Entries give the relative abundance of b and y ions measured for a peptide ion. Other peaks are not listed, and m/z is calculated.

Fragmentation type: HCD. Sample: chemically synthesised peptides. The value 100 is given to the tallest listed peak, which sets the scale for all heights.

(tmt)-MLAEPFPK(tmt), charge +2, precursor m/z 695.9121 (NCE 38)
361.21 43 b1
376.28 8 y1
473.33 100 y2
474.29 29 b2
545.33 33 b3
620.40 7 y3
674.37 49 b4
717.45 50 y4
771.43 7 b5
846.49 6 y5
917.53 7 y6
918.50 12 b6
1030.61 5 y7

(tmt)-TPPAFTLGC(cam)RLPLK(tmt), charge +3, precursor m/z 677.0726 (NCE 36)
293.71 3 y3++
331.22 48 b1
376.28 12 y1
428.30 1 y5++
489.36 3 y2
536.83 2 y7++
586.41 27 y3
593.37 2 y8++
596.36 5 b4
643.89 3 y9++
665.86 8 b10++
699.50 9 y4
717.43 4 y10++
722.40 2 b11++
743.43 5 b5
752.95 5 y11++
770.93 2 b12++
801.47 21 y12++
827.47 3 b13++
844.48 6 b6
850.00 100 y13++
957.56 3 b7
1014.58 2 b8
1072.65 2 y7
1185.73 1 y8
1286.78 2 y9
1540.85 1 b12
1601.94 2 y12

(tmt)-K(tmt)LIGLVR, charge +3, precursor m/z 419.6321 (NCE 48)
175.12 100 y1
274.19 6 y2
294.22 46 b1++
350.76 46 b2++
387.27 5 y3
407.30 28 b3++
435.81 39 b4++
444.29 20 y4
557.38 9 y5
587.43 5 b1
670.46 9 y6
700.51 4 b2
870.62 5 b4

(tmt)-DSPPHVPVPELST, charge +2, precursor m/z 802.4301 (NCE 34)
120.07 3 y1
207.10 8 y2
320.18 6 y3
345.20 39 b1
431.73 68 b6++
432.23 50 b2
449.22 2 y4
480.26 21 b7++
529.28 15 b3
529.80 32 b8++
546.28 55 y5
578.32 2 b9++
626.33 8 b4
642.84 8 b10++
645.35 2 y6
699.38 3 b11++
742.40 11 y7
742.90 6 b12++
763.39 100 b5
862.46 52 b6
959.51 6 b7
1058.58 13 b8

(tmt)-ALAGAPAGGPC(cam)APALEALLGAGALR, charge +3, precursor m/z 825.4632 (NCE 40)
175.12 13 y1
288.20 2 y2
301.21 8 b1
359.24 2 y3
414.29 12 b2
416.26 7 y4
485.33 14 b3
487.30 6 y5
542.35 30 b4
544.32 29 y6
613.39 100 b5
657.40 17 y7
710.44 4 b6
770.49 13 y8
781.48 26 b7
838.50 27 b8
841.53 22 y9
895.52 52 b9
970.57 19 y10
1083.65 13 y11
1152.60 7 b11
1154.69 8 y12
1223.64 10 b12
1251.74 77 y13
1322.78 7 y14
1482.81 2 y15
1579.86 2 y16

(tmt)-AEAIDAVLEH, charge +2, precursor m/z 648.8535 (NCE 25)
156.08 100 y1
285.12 36 y2
301.21 3 b1
398.20 24 y3
430.25 3 b2
497.27 2 y4
501.29 3 b3
568.31 14 y5
614.37 7 b4
729.40 30 b5
800.44 28 b6
867.46 2 y8
899.50 52 b7
1012.59 32 b8
1141.63 59 b9

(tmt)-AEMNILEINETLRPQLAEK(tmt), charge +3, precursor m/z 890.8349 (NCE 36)
253.16 2 y2++
301.21 20 b1
376.28 26 y1
430.25 37 b2
457.78 4 y6++
505.32 9 y2
535.83 3 y7++
561.29 17 b3
576.36 16 y3
592.37 5 y8++
642.90 23 y9++
675.33 49 b4
689.44 12 y4
707.42 4 y10++
764.44 11 y11++
788.42 48 b5
817.50 4 y5
820.98 38 y12++
878.98 20 b13++
885.50 50 y13++
901.50 31 b6
914.55 78 y6
942.04 33 y14++
991.53 3 b15++
998.59 16 y15++
1030.54 49 b7
1048.07 4 b16++
1055.61 21 y16++
1070.65 3 y7
1083.59 5 b17++
1121.13 24 y17++
1143.63 15 b8
1148.11 13 b18++
1183.74 2 y8
1185.65 19 y18++
1257.67 100 b9
1284.78 4 y9
1386.71 7 b10
1413.83 2 y10
1487.76 3 b11
1527.87 6 y11
1600.85 2 b12
1640.95 5 y12
1770.00 5 y13
1883.08 3 y14

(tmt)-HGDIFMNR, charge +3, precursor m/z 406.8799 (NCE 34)
175.12 19 y1
184.12 36 b1++
212.63 10 b2++
270.14 87 b3++
284.14 2 y4++
289.16 19 y2
326.68 2 b4++
367.23 13 b1
420.20 60 y3
424.25 8 b2
539.28 100 b3
567.27 54 y4
652.36 10 b4
680.35 6 y5
795.38 1 y6
799.43 1 b5